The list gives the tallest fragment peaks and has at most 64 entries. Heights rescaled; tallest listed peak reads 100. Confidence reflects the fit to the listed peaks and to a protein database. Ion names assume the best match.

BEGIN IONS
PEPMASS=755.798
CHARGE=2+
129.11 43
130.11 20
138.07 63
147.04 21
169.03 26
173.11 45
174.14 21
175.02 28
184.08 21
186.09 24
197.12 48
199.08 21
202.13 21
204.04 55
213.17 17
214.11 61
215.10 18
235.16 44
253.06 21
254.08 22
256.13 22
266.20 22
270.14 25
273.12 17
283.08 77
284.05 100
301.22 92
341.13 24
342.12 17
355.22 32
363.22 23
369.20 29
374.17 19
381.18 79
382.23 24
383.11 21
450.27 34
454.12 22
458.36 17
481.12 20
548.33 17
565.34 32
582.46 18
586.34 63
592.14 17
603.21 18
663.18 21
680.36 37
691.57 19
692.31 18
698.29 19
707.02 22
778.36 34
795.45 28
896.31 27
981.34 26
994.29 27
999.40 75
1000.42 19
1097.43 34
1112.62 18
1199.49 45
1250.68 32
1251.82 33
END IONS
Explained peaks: 147.04 y1 | 284.05 y2 | 381.18 y3 | 548.33 y4 | 663.18 y5 | 778.36 y6 | 994.29 y8 | 1097.43 y9 | 214.11 b2 | 301.22 b3 | 129.11 y1-H2O | 266.20 y2-H2O | 363.22 y3-H2O | 450.27 y4-H3PO4 | 565.34 y5-H3PO4 | 680.36 y6-H3PO4 | 795.45 y7-H3PO4 | 896.31 y8-H3PO4 | 999.40 y9-H3PO4 | 1112.62 y10-H3PO4 | 1199.49 y11-H3PO4 | 197.12 b2-NH3 | 283.08 b3-H2O | 186.09 a2 | 273.12 a3 | 707.02 precursor-H3PO4 2+ | 382.23 y3 isotope | 1000.42 y9-H3PO4 isotope
Peptide matches:
1. VNSLCTDDDS(+79.97)PHK, high
Modified residues: phosphorylation on S10; Elemental formula: C57H92N17O27PS; Monoisotopic mass: 1509.5807 Da; Share of listed intensity explained: 54%; Bonds covered: 10 of 12; From protein: Glutamate receptor ionotropic, delta-2 (Grid2, Q61625); Measured neutral mass: 1509.581 Da; Order not shown by the fragments: V1-N2, T6-D7

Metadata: Taxonomy: Mus musculus. Source instrument: Orbitrap Fusion Lumos. MS2 resolution: low (0.5 m/z tolerance).